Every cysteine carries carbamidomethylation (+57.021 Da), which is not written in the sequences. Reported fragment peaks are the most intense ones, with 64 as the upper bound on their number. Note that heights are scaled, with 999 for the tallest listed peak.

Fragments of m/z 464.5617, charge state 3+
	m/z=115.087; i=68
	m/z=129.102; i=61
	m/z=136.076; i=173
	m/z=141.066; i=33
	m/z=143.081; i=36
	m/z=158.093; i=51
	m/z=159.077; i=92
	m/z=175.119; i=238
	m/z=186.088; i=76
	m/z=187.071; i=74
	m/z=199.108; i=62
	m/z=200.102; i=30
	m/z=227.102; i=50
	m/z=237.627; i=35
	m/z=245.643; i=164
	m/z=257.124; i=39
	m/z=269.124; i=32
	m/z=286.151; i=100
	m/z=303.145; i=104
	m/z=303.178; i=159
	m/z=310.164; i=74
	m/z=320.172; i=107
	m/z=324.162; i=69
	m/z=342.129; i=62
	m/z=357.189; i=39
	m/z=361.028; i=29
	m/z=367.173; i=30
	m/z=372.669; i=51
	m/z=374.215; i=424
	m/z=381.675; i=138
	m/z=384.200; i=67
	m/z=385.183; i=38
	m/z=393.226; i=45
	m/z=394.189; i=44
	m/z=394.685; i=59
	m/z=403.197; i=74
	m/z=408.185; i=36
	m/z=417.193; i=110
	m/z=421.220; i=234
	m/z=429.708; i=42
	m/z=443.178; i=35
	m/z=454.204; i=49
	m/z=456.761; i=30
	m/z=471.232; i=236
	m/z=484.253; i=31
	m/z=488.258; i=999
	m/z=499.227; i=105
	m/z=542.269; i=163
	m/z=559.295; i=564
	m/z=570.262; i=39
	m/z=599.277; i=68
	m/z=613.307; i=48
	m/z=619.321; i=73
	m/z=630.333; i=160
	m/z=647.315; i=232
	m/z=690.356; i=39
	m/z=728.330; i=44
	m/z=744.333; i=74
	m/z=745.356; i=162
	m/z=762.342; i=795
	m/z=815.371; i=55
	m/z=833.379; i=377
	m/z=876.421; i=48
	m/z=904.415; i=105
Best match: YRTPEDAANAQR (prob. 99%)
Molecular formula: C57H90N20O21; Monoisotopic mass: 1390.6589 Da; Error: +3.1 ppm; Bond coverage: 9 of 11
Matched peaks:
	m/z=115.087; i=68; ann=internal AA-CO
	m/z=129.102; i=61; ann=?
	m/z=136.076; i=173; ann=immonium Y
	m/z=141.066; i=33; ann=?
	m/z=143.081; i=36; ann=internal AA
	m/z=158.093; i=51; ann=y1-NH3
	m/z=159.077; i=92; ann=internal DA-CO
	m/z=175.119; i=238; ann=y1
	m/z=186.088; i=76; ann=internal AN
	m/z=187.071; i=74; ann=internal DA
	m/z=199.108; i=62; ann=internal TP
	m/z=200.102; i=30; ann=internal AQ
	m/z=227.102; i=50; ann=internal PE
	m/z=237.627; i=35; ann=?
	m/z=245.643; i=164; ann=?
	m/z=257.124; i=39; ann=internal AAN
	m/z=269.124; i=32; ann=?
	m/z=286.151; i=100; ann=y2-NH3
	m/z=303.145; i=104; ann=b2-NH3
	m/z=303.178; i=159; ann=y2
	m/z=310.164; i=74; ann=?
	m/z=320.172; i=107; ann=b2
	m/z=324.162; i=69; ann=b5 2+
	m/z=342.129; i=62; ann=internal PED
	m/z=357.189; i=39; ann=y3-NH3
	m/z=361.028; i=29; ann=?
	m/z=367.173; i=30; ann=?
	m/z=372.669; i=51; ann=b6-H2O 2+
	m/z=374.215; i=424; ann=y3
	m/z=381.675; i=138; ann=b6 2+
	m/z=384.200; i=67; ann=?
	m/z=385.183; i=38; ann=internal ANAQ
	m/z=393.226; i=45; ann=a3
	m/z=394.189; i=44; ann=?
	m/z=394.685; i=59; ann=?
	m/z=403.197; i=74; ann=?
	m/z=408.185; i=36; ann=b7-H2O 2+
	m/z=417.193; i=110; ann=b7 2+
	m/z=421.220; i=234; ann=b3
	m/z=429.708; i=42; ann=?
	m/z=443.178; i=35; ann=internal TPED
	m/z=454.204; i=49; ann=?
	m/z=456.761; i=30; ann=?
	m/z=471.232; i=236; ann=y4-NH3
	m/z=484.253; i=31; ann=internal RTPE
	m/z=488.258; i=999; ann=y4
	m/z=499.227; i=105; ann=?
	m/z=542.269; i=163; ann=y5-NH3
	m/z=559.295; i=564; ann=y5
	m/z=570.262; i=39; ann=?
	m/z=599.277; i=68; ann=?
	m/z=613.307; i=48; ann=y6-NH3
	m/z=619.321; i=73; ann=a5
	m/z=630.333; i=160; ann=y6
	m/z=647.315; i=232; ann=b5
	m/z=690.356; i=39; ann=?
	m/z=728.330; i=44; ann=y7-NH3
	m/z=744.333; i=74; ann=b6-H2O
	m/z=745.356; i=162; ann=y7
	m/z=762.342; i=795; ann=b6
	m/z=815.371; i=55; ann=b7-H2O
	m/z=833.379; i=377; ann=b7
	m/z=876.421; i=48; ann=a8
	m/z=904.415; i=105; ann=b8

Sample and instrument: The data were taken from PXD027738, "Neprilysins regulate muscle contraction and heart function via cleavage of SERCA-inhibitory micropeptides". The biological material was derived from Drosophila melanogaster. The sample: material: third instar larvae; genotype: mef2-Gal4 > UAS-Nep4A::roGFP (muscle overexpression of GFP-tagged Nep4); treatment: bait: Nep4A::roGFP; extract: anti-GFP pull-down, on-bead tryptic digest. Digestion protease: trypsin. The mass spectrometer used for acquisition was Q Exactive.